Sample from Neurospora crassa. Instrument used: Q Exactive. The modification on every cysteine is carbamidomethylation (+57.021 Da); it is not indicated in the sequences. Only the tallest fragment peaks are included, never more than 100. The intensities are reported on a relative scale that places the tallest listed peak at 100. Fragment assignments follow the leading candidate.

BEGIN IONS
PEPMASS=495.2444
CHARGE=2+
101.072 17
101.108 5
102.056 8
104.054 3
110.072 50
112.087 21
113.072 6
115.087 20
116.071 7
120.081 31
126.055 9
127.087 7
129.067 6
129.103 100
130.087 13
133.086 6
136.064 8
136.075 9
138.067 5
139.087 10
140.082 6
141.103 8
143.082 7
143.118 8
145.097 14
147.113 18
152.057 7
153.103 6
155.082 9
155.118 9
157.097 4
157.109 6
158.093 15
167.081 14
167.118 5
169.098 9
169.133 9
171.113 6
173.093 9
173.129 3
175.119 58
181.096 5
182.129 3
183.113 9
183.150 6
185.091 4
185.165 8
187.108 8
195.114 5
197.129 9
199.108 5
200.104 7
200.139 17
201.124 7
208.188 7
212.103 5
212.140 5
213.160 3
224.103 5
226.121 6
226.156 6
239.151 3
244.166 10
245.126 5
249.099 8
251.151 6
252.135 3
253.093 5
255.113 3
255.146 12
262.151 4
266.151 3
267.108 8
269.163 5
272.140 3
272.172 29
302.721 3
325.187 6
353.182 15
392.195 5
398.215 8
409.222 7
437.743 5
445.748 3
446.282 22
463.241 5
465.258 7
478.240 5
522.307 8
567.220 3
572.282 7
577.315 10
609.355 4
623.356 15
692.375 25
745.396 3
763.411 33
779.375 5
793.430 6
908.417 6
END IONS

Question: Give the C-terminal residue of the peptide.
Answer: Arginine [R].

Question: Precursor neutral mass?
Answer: 988.474 Da, obtained as 2 × (m/z − 1.00728).

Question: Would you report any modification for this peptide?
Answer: Modified: yes (phosphorylation on S3).

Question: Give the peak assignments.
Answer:
a_1+	101.108
imm(R-NH3)	112.087
imm(F)	120.081
y_1-H2O+	157.109
y_1-NH3+	158.093
y_1+	175.119
b_2-H2O+	182.129
b_2-NH3+	183.113
b_2+	200.139
y_2-NH3+	245.126
y_2+	262.151
b_3-H3PO4+	269.163
y_3-NH3+	392.195
y_3+	409.222
y_4+	522.307
y_5+	623.356
y_6-H3PO4+	692.375
y_7-H3PO4+	763.411

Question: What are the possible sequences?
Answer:
1. KAS[Phospho]TLFSR | 0.98

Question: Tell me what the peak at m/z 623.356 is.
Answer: The signal at m/z 623.356 is annotated y_5+: the last 5 residues (TLFSR), charge 1+.